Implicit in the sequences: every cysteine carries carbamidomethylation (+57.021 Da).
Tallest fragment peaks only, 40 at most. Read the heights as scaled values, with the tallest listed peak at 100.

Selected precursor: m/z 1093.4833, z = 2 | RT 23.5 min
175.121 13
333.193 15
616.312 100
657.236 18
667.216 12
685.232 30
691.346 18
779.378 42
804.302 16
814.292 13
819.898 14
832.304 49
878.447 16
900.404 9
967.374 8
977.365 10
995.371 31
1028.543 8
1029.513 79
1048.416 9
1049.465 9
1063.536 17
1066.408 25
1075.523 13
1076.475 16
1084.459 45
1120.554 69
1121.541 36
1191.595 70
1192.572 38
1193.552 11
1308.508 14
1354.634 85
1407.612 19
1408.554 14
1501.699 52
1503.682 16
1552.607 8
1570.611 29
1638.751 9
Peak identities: 175.121 is y1, 333.193 is y3, 616.312 is y6, 657.236 is a5, 667.216 is b5-H2O, 685.232 is b5, 779.378 is y7, 804.302 is a6, 814.292 is b6-H2O, 819.898 is y15(2+), 832.304 is b6, 878.447 is y8, 967.374 is a7, 977.365 is b7-H2O, 995.371 is b7, 1063.536 is y10, 1066.408 is b8, 1120.554 is y11, 1191.595 is y12, 1308.508 is b11
Proposed peptide: EEECHFYAGGQVYPGEASR, probability 0.99
Modified residues: only the fixed ones
Matched intensity: 53%
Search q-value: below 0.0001
From protein: Peroxiredoxin-4 (PRDX4, Q13162)
Protein's organism: Homo sapiens
Stretches of unproven order: E1-C4, G10-Q11, P14-E16, A17-S18

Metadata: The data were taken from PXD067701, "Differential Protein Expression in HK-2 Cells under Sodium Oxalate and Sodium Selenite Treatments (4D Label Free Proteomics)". Organism of origin: Homo sapiens. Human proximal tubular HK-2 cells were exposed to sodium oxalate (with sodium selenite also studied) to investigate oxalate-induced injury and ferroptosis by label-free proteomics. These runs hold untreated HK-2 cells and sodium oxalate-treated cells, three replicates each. Experimental condition: strain: HK-2; material: cells; treatment: sodium oxalate. The peptides result from digestion with trypsin. The instrument was Q Exactive, and the fragmentation method was HCD.